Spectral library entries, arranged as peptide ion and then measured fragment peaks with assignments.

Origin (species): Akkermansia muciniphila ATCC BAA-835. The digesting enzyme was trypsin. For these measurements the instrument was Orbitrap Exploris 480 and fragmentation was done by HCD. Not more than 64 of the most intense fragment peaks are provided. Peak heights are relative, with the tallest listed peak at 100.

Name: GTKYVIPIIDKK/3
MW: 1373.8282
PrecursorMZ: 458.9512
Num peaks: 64
102.055 22
120.081 20
129.102 36 y(1)-H2O
130.086 6 y(1)-NH3
147.113 15 y(1)
155.081 16
159.077 4 b(2)
173.092 93
183.149 21
187.145 5
197.129 7
201.087 89
211.144 17
215.139 15
226.120 5
233.165 20
244.129 20
246.182 13
261.159 17
268.163 6
270.108 13
275.208 22 y(2)
287.174 6 b(3)
288.119 9
295.191 5
317.701 15
324.229 6 internal IPI
329.220 5
339.203 5
357.221 36
357.696 7
357.737 7
358.212 8
358.741 7
359.268 8
366.229 7
390.235 14 y(3)
430.302 11
432.223 9 b(4)-H2O
439.257 22 internal PIID
450.235 14 b(4)
456.283 9
470.306 8
485.308 5 y(4)-H2O
501.341 20
503.319 40 y(4)
521.309 13 a(5)
531.293 12 b(5)-H2O
549.303 66 b(5)
557.801 8
567.351 9 internal PIIDK
585.359 5
602.388 66
603.391 84
616.401 18 y(5)
634.392 5 a(6)
644.377 6 b(6)-H2O
662.387 27 b(6)
713.456 71 y(6)
714.380 56
715.484 49
716.476 100
827.493 11
845.517 7
Probability: 99%

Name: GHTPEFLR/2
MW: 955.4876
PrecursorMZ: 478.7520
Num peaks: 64
102.055 37 Imm-E
110.072 8 Imm-H
129.102 34
130.086 6
147.113 13
167.093 19 a(2)
175.119 19 y(1)
178.061 15
185.165 7
195.088 77 b(2)
196.145 8
197.128 14
199.181 14
201.087 7
214.157 7
234.099 18
262.140 34
278.125 9 b(3)-H2O
296.135 28 b(3)
377.166 24
402.233 16
412.266 7
435.271 7 y(3)
441.235 9 y(7)-H2O^2
452.230 6
461.239 9
469.745 26 p-H2O^2
472.257 11
472.592 16
472.927 6
492.195 29
496.274 18
527.293 40
545.337 6
552.806 6
553.311 12
560.799 7
561.297 11
591.263 35
596.314 35
598.332 22
599.333 31
603.330 8
603.833 20
629.358 6
644.344 7 y(5)-NH3
652.862 5
660.375 11
661.367 100 y(5)
675.384 9
699.378 9
700.381 18
704.346 14
705.346 16
718.387 15
727.375 40
728.376 63
742.443 5
744.406 14 y(6)-H2O
762.415 53 y(6)
841.459 7
862.489 6
976.513 10
977.516 16
Probability: 98%

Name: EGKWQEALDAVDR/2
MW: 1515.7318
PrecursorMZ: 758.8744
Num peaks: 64
110.072 6
129.102 100
133.625 4
157.134 5 internal AL-CO
159.091 7 Imm-W
175.119 29 y(1)
185.128 6 internal AL
186.124 19 internal GK
279.145 3
286.140 4 internal DAV
290.147 8 y(2)
297.155 20 b(3)-H2O
315.169 14 b(3)
354.178 5
389.216 7 y(3)
408.188 8
426.199 5
444.192 4
455.240 7
460.251 44 y(4)
465.223 4
473.253 9 a(4)
483.236 26 b(4)-H2O
501.246 37 b(4)
575.279 26 y(5)
584.765 3
594.270 4
611.291 8 b(5)-H2O
612.282 3 b(5)-NH3
614.837 6
629.302 12 b(5)
646.328 5
657.329 4 y(11)-NH3^2
665.841 29 y(11)^2
673.648 4
688.362 29 y(6)
694.352 16 y(12)^2
702.356 3
740.336 7 b(6)-H2O
740.866 5
741.350 14
749.868 91 p-H2O^2
750.850 7
795.393 4
799.435 3
811.369 3 b(7)-H2O
829.388 5 b(7)
870.435 5 y(8)-H2O
886.452 4
888.443 77 y(8)
917.940 4
942.471 4 b(8)
961.450 5
998.493 9 y(9)-H2O
999.474 22 y(9)-NH3
1000.491 6
1009.981 4
1016.501 93 y(9)
1033.515 5
1039.480 4 b(9)-H2O
1057.474 5
1091.589 4
1167.536 5
1202.581 98 y(10)
Probability: 99%